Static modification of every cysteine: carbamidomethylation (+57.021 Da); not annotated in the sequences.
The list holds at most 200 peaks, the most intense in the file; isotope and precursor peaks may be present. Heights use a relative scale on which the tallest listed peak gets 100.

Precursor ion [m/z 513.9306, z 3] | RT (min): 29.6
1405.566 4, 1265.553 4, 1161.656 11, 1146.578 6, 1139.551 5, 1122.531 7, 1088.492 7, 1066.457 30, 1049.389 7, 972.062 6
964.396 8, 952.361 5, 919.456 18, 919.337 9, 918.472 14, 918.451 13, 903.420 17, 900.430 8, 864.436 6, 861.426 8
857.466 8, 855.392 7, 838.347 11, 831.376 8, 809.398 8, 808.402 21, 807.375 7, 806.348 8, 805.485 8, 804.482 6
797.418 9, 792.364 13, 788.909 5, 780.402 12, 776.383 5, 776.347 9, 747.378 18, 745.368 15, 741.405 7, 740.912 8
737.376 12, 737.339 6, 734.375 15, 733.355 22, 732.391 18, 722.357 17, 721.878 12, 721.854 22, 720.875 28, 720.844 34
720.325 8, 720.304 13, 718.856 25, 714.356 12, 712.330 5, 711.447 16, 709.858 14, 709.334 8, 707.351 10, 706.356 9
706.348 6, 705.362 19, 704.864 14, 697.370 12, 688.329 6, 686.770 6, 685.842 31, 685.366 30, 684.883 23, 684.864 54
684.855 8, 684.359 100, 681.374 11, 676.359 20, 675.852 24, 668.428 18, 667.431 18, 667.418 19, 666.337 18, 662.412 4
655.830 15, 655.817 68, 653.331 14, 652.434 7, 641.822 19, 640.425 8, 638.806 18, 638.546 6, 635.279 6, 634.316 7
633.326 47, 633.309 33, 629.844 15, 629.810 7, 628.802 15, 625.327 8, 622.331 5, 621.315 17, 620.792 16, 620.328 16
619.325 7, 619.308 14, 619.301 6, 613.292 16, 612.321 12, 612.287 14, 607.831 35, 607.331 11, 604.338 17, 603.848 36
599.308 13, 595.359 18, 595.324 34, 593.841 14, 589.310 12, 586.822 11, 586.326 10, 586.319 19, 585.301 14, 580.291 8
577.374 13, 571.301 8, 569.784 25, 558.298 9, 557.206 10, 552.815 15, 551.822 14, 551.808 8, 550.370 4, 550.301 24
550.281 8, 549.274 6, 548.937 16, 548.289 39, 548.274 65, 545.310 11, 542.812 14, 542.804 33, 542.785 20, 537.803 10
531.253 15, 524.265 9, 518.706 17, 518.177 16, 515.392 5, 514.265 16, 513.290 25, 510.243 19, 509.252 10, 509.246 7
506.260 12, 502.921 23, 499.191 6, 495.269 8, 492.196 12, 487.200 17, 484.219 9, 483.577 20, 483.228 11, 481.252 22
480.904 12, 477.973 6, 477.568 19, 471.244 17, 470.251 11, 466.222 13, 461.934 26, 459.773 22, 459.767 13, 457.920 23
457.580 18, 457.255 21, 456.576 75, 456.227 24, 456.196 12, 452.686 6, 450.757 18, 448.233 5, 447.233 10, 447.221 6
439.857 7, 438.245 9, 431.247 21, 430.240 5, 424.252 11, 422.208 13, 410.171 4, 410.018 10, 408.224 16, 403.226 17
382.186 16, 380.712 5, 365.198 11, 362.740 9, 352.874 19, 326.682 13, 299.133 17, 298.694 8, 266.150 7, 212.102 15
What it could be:
  VASHNIGEVYWHK | 90%
Formula: C71H102N20O19
Monoisotopic mass: 1538.7630 Da
Error: +4.5 ppm
Backbone bonds with an ion: 9 of 12
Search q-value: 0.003
From protein: MalT-like TPR region domain-containing protein (NEF87_001244, A0ABY6HQV6)
Position in protein: 245-257
Observed mass: 1538.770 Da
Residues the ladder does not order: A2-S3, H4-N5, H12-K13
Peak identities: y6-H2O++ (422.208), y3 (470.251), y12+++ (480.904), a5 (481.252), b5 (509.246), b6 (622.331), b11++ (628.802), y4 (633.309), y4 M+1 (634.316), y10++ (641.822), b12-H2O++ (688.329), y12-NH3++ (712.330), y12++ (720.844), y5 (732.391), a8 (780.402), b8 (808.402), b8 M+1 (809.398), y6 (861.426), y7-H2O (900.430), y7 (918.451)
Likely interfering peptide: RVLGQLHGGPSSCSATGTNR [z=4] - y4 (447.233), b6 (667.431), y7 (706.348), b7 (804.482)

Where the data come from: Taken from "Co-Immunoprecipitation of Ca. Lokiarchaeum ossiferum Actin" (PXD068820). The sample was taken from Candidatus Lokiarchaeum ossiferum. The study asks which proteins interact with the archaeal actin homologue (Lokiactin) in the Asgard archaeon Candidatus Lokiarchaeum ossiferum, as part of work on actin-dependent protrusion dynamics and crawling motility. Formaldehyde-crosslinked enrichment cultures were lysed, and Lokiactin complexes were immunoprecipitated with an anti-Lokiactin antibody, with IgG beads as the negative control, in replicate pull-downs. Sample details: material: formaldehyde-crosslinked cell lysate; treatment: anti-Lokiactin antibody pull-down; extract: immunoprecipitation, on-bead digest. The protease used was trypsin. Instrument: timsTOF HT.